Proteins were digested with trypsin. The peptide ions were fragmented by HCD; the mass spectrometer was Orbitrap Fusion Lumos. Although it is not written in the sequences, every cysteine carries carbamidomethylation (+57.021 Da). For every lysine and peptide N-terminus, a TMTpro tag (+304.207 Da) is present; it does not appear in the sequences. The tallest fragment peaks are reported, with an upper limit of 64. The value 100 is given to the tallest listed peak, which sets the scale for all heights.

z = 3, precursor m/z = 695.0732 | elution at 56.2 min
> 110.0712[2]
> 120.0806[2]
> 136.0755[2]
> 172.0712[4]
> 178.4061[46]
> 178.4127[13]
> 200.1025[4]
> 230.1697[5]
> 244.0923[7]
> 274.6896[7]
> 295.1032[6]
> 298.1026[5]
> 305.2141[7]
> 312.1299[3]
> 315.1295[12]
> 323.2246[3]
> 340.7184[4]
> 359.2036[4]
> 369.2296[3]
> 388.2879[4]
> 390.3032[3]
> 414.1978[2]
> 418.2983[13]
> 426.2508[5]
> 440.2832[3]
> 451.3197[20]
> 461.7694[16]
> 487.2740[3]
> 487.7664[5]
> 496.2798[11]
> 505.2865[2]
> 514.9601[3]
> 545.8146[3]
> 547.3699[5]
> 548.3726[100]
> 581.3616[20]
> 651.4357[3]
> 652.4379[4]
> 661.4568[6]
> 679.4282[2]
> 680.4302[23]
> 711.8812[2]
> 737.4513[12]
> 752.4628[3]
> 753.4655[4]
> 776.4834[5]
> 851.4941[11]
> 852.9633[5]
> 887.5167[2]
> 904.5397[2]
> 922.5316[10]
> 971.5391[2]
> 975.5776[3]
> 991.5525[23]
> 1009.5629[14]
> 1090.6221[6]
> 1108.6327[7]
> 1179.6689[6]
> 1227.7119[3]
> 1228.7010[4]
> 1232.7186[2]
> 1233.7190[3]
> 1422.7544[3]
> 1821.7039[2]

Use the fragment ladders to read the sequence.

Precursor at m/z 695.0732 and 3+, hence neutral mass 2082.198 Da.

y-ion ladder, read starting at the C-terminus, from H2O plus a proton (19.018):
y1 451.3197: +432.3019 = K(+304.21)
y2 548.3726: +97.0529 = P
y3 661.4568: +113.0842 = L/I
y4 776.4834: +115.0266 = D
y5 904.5397: +128.0563 = Q
y6 975.5776: +71.0379 = A
y ion 1232.7186: +257.1410 = a gap that could be R + T
Delta (MH+ - last y): 850.49 = an unresolved gap

With a proton (1.007) as the starting point, the b ladder from the N-terminus reads:
b1 418.2983: +417.2910 = L/I with the terminal +304.21
b2 581.3616: +163.0633 = Y
b3 680.4302: +99.0686 = V
b4 737.4513: +57.0211 = G
b5 851.4941: +114.0428 = N
b6 922.5316: +71.0375 = A
b7 1009.5629: +87.0313 = S
b8 1108.6327: +99.0698 = V
b9 1179.6689: +71.0362 = A
b11 1422.7544: +243.0855 = a gap that could be D + Q, or E + N, or G + W
From the end of the b ladder to the whole peptide (MH+, less water): 642.44 = an unresolved gap

Answer: the peptide is IYVGNASVAQDIPK, with calculated mass 2082.197 Da. Caveat: nothing in these steps tells L from I.

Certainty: 99%
Fragment matches:
ion	m/z
y1	451.32
y2	548.37
y2(2+)	274.69
y3	661.46
y4	776.48
y5	904.54
y6	975.58
y9	1232.72
b1	418.30
b2	581.36
b3	680.43
b4	737.45
b5	851.49
b6	922.53
b7	1009.56
b8	1108.63
b9	1179.67
b11	1422.75
y5-17	887.52
b7-18	991.55
b8-18	1090.62
a1	390.30
a3	652.44
int(GN)	172.07
int(AQ)	200.10
int(QD)	244.09
int(AQD)	315.13
int(VAQD)	414.20
immonium Y	136.08
tag ion	305.21
y9+i	1233.72